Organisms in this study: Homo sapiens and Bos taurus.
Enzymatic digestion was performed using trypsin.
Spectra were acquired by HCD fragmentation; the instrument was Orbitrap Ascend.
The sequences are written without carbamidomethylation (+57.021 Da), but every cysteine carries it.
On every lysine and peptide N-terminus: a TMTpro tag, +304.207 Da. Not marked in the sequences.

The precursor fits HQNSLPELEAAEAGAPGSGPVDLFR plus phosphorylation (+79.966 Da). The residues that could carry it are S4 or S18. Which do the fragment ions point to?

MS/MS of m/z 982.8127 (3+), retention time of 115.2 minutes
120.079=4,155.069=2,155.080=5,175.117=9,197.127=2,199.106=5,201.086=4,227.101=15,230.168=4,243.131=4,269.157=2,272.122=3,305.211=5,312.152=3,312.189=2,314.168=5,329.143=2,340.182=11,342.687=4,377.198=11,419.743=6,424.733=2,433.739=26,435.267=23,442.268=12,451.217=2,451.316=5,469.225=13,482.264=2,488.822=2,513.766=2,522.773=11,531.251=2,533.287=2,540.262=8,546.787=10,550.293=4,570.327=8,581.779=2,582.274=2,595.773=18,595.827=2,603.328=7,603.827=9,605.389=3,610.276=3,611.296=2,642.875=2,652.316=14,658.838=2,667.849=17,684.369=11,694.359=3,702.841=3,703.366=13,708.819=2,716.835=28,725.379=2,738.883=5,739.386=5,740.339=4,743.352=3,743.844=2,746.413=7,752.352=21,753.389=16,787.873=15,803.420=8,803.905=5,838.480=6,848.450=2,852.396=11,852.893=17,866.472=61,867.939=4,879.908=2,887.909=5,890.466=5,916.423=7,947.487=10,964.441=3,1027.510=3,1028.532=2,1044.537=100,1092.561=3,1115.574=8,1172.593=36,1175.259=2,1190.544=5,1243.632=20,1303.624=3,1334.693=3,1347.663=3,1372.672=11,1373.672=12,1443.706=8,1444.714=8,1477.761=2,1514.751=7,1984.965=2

Placement on S4 fits b9++ at 716.835, y10 at 1044.537 and y12 at 1172.593; placement on S18 does not. The site is S4, that is, HQNS(ph)LPELEAAEAGAPGSGPVDLFR.

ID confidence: 99%
Peaks accounted for:
mz,ion
1044.537,y10
866.472,b5-H3PO4
1172.593,y12
716.835,b9++
433.739,b5-H3PO4++
435.267,y3
752.352,b10++
1243.632,y13
595.773,b7++
852.893,b12++ 13C
667.849,b9-H3PO4++
753.389,b4-H3PO4
227.101,internal-PE
787.873,b11++
652.316,b8++
703.366,b10-H3PO4++
469.225,internal-PELE
1373.672,y14 13C
442.268,b1
684.369,b3
377.198,b4-H3PO4++
340.182,internal-LPE
852.396,b12++
522.773,y10++
1372.672,y14
546.787,b7-H3PO4++
947.487,y9
175.117,y1
603.827,b8-H3PO4++ 13C
1444.714,y15 13C
1443.706,y15
570.327,b2
540.262,internal-PELEA
1115.574,y11
1514.751,y16
746.413,y6
916.423,b14++
603.328,b8-H3PO4++
1190.544,b7
739.386,b11-H3PO4++ 13C
199.106,internal-PE-CO
305.211,intact tag
314.168,internal-LEA
887.909,b13++
155.080,internal-PG
890.466,y8
738.883,b11-H3PO4++
342.687,b3++
201.086,internal-EA
120.079,immonium F
550.293,y4
243.131,internal-EL
1027.510,y10-NH3
1092.561,b7-H3PO4
743.352,b10-H2O++
272.122,internal-EAA
1303.624,b8
312.152,internal-PVD
1334.693,b9-H3PO4
964.441,b5
482.264,b6-H3PO4++
611.296,internal-PELEAA
531.251,b6++
743.844,b10-NH3++
197.127,internal-PV
513.766,y10-H2O++
329.143,internal-AEAG